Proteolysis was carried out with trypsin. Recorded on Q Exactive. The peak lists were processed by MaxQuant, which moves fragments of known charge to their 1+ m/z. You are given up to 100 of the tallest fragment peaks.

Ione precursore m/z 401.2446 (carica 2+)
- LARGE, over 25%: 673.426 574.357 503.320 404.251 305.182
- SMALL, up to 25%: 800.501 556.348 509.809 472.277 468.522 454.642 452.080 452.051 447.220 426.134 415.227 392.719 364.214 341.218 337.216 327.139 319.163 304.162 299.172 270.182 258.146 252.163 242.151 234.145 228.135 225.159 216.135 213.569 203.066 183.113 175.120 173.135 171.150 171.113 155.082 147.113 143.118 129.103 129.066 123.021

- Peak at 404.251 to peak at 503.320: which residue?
  A residue mass of 99.068, that of valine (V), matches the observed gap of 99.069.

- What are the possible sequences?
  GAVAVVASK - 99%

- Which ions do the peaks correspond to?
  574.36: y6; 503.32: y5; 404.25: y4; 673.43: y7; 305.18: y3; 228.14: b3; 171.11: internal AV; 270.18: internal VAV; 234.15: y2; 143.12: internal AV-CO; 129.10: y1-H2O; 129.07: b2; 299.17: b4; 147.11: y1; 216.14: y2-H2O; 337.22: y7++; 341.22: internal AVAV; 252.16: y5++; 556.35: y6-H2O; 242.15: internal AVA; 258.15: internal VAS

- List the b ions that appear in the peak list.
  b2, b3 and b4.

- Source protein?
  UDP-N-acetylmuramoyl-L-alanyl-D-glutamate--2,6-diaminopimelate ligase MurE homolog, chloroplastic (MURE, F4I3P9), residues 298 to 306 (not unique: other genes encoding it, 3).

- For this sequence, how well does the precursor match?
  By calculation the m/z is 401.2451, which means an error of -1.2 ppm.